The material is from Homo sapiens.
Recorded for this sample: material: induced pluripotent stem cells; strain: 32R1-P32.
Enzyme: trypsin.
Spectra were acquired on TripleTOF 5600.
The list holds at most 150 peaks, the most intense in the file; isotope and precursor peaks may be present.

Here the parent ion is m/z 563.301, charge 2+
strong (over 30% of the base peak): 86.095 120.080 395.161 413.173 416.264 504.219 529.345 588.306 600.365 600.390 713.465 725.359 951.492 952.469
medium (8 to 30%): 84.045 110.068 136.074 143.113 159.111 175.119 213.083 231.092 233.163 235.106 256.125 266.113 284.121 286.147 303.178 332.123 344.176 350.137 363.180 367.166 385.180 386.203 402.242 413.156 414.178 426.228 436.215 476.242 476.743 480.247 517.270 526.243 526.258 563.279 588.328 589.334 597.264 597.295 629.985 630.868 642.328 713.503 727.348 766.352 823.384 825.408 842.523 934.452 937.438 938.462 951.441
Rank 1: (ac)-MSAPPALQIR
Certainty: 0.35
Observed mass: 1124.587 Da
Ion assignments: 175.119 = y1 | 416.264 = y3 | 529.345 = y4 | 600.390 = y5 | 332.123 = b3 | 526.243 = b5 | 597.264 = b6 | 951.492 = b9 | 934.452 = b9-NH3 | 84.045 = immonium Q-NH3 | 86.095 = immonium L/I